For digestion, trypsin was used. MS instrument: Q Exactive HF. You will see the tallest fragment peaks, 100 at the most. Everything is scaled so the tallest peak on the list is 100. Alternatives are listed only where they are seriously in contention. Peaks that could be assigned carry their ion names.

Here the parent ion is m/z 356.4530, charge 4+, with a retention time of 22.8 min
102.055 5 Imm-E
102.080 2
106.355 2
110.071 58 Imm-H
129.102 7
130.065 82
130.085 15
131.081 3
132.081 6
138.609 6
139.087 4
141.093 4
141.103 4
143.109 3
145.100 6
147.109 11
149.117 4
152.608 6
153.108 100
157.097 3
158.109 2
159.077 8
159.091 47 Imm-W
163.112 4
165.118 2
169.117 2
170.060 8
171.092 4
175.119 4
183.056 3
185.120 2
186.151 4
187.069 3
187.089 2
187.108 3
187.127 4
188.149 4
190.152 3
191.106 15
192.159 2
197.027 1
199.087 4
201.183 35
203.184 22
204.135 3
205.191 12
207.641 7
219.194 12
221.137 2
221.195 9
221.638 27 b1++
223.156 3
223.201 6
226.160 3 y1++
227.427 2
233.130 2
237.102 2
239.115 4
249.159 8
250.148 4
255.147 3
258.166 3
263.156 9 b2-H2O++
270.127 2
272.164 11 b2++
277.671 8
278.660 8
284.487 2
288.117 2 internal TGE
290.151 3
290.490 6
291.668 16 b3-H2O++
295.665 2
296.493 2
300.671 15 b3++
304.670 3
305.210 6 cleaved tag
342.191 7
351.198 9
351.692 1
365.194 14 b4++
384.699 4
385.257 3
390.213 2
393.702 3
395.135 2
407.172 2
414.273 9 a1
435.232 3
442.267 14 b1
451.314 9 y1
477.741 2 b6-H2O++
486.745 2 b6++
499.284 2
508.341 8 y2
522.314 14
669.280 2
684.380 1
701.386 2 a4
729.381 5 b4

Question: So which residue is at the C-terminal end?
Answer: Lysine [K].

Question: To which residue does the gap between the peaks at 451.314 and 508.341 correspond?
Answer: The spacing comes out at 57.027. That corresponds to glycine (G), residue mass 57.021.

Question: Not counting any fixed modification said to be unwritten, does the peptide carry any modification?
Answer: Yes, it carries an iTRAQ 8-plex tag on the N-terminus and an iTRAQ 8-plex tag on K7.

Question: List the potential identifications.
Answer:
- (itraq8)-HTGEWGK(itraq8): probable, 95%

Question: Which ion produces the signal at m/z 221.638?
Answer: At m/z 221.638: b1++, corresponding to the first residue (H), charge 2+.